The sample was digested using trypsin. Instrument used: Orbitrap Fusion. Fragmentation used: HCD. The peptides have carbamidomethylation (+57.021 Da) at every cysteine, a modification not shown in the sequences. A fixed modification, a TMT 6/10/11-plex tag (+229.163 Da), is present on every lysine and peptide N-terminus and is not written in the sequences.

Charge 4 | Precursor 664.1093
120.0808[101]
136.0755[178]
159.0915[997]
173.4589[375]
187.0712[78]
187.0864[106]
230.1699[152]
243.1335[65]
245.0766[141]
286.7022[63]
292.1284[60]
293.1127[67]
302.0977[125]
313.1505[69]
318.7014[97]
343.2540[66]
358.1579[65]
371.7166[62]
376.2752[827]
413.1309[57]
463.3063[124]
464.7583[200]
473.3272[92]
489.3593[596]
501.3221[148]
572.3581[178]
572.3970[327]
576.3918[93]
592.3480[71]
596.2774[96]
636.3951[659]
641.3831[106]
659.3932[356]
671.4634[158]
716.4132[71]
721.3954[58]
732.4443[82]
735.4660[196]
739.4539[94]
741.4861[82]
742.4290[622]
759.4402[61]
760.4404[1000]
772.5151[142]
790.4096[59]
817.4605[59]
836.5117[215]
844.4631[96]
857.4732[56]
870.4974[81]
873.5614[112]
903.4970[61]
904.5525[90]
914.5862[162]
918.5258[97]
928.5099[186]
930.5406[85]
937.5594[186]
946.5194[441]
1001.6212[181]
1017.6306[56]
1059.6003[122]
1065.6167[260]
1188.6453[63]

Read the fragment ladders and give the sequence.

Neutral precursor mass: 2652.408 Da, from m/z 664.1093 at charge 4+.

y series from the C-terminal end, starting value H2O + H+ (19.018):
y1 376.2752: +357.2574 = K(+229.16)
y2 489.3593: +113.0841 = L/I
y3 636.3951: +147.0358 = M(+15.99)
y4 735.4660: +99.0709 = V
y5 836.5117: +101.0457 = T
y6 937.5594: +101.0477 = T
y ion 1065.6167: +128.0573 = a gap, perhaps Q, or A + G
From the last y ion to the intact peptide (MH+): 1587.80 = a gap, left open

We read the b series from the N-terminus, starting from a proton (1.007):
b1 343.2540: +342.2467 = L/I with the terminal +229.16
b3 501.3221: +158.0681 = a gap, perhaps A + S, or G + T
b4 572.3581: +71.0360 = A
b5 659.3932: +87.0351 = S
b6 760.4404: +101.0472 = T
b7 946.5194: +186.0790 = W
b8 1059.6003: +113.0809 = L/I
b9 1188.6453: +129.0450 = E

From b 1188.6453, y 1065.6167 and the neutral mass: 400.16 = a gap, left open

These singly charged ions give only part of the sequence: L[gap 158.0681]ASTWLE[gap 400.16][gap 128.0573]TTVM(ox)LK. L stands for leucine or isoleucine, which have the same mass.

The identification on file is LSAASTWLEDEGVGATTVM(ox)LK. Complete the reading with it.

SA accounts for the 158.0681 gap (calc. 158.069).
DEGV accounts for the 400.16 gap (calc. 400.159).
GA accounts for the 128.0573 gap (calc. 128.059).
Whole peptide: calculated 2652.409 Da, measured 2652.408.

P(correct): 99%
Interpreted peaks: 760.4404 [b6], 159.0915 [W immonium], 376.2752 [y1], 636.3951 [y3], 742.4290 [b6-H2O], 489.3593 [y2], 946.5194 [b7], 659.3932 [b5], 572.3970 [y3-CH4SO], 1065.6167 [y8], 836.5117 [y5], 735.4660 [y4], 928.5099 [b7-H2O], 937.5594 [y6], 1001.6212 [y8-CH4SO], 572.3581 [b4], 671.4634 [y4-CH4SO], 230.1699 [intact tag], 501.3221 [b3], 772.5151 [y5-CH4SO], 245.0766 [int ED], 302.0977 [int DEG], 1059.6003 [b8], 873.5614 [y6-CH4SO], 641.3831 [b5-H2O], 918.5258 [a7], 318.7014 [y3++], 473.3272 [a3], 732.4443 [a6], 187.0712 [int EG], 343.2540 [b1], 243.1335 [int LE], 358.1579 [int LED], 1188.6453 [b9], 286.7022 [y3-CH4SO++]